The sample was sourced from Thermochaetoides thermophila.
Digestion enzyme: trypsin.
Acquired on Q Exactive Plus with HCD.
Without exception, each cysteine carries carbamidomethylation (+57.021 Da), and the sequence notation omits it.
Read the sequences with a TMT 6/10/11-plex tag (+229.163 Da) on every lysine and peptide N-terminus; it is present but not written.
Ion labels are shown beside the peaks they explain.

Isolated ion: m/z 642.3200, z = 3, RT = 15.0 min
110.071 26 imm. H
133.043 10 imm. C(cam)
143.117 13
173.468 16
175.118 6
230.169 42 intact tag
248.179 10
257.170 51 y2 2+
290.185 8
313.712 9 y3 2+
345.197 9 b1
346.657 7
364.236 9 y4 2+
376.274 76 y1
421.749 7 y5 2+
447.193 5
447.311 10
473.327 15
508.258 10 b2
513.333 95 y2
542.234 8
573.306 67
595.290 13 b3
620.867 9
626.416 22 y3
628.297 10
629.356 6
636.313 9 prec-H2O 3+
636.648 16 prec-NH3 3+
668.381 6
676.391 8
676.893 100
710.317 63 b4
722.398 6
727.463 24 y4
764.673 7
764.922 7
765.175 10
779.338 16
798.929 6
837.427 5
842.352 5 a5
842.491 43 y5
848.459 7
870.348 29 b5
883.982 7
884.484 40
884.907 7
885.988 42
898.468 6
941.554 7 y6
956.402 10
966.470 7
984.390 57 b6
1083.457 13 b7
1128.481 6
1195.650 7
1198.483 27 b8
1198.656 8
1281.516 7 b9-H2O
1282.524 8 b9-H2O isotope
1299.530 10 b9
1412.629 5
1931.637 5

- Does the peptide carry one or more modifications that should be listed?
  No.

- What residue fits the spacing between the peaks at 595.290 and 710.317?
  Delta = 115.027; match: aspartate (D) (residue mass 115.027).

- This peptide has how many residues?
  12 residues in total.

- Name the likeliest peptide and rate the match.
  DYSDCNVDTLHK
ID confidence: 99%

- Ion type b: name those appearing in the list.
  b1, b2, b3, b4, b5, b6, b7, b8 and b9.

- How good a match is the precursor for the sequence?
  Calculation gives m/z 642.3207, hence an error of -1.1 ppm.